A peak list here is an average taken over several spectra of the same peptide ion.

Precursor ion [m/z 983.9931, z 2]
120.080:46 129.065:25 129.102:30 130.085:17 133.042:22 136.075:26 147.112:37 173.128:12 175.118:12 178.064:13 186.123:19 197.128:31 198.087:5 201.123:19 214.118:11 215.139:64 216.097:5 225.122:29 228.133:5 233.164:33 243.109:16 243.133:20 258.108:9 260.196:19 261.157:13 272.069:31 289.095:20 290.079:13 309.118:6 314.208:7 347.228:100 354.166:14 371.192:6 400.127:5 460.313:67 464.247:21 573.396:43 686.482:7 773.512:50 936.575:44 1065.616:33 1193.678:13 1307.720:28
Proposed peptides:
#1 EIEC(cam)QNQEYSLLLSIK: secure
Theoretical neutral mass: 1965.9717 Da; Intensity explained: 75%; Order not fixed by the main ion series: E1-I2, E3-Q5
Peak annotations: 147.11 (y1+ +K), 260.20 (y2+ +I), 347.23 (y3+ +S), 460.31 (y4+ +L), 573.40 (y5+ +L), 686.48 (y6+ +L), 773.51 (y7+ +S), 936.58 (y8+ +Y), 1065.62 (y9+ +E), 1193.68 (y10+ +Q), 1307.72 (y11+ +N), 243.13 (b2+ +EI), 129.10 (y1-H2O+), 130.09 (y1-NH3+), 225.12 (b2-H2O+), 354.17 (b3-H2O+), 215.14 (a2+), 173.13 (internal SL-CO), 201.12 (internal SL), 243.11 (internal QN), 258.11 (internal QE), 272.07 (internal EC(cam)-H2O), 289.10 (internal C(cam)Q), 290.08 (internal EC(cam)), 314.21 (internal SLL), 133.04 (immonium C(cam)), 136.08 (immonium Y)

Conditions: organism=Homo sapiens. Fragment ions were generated by HCD.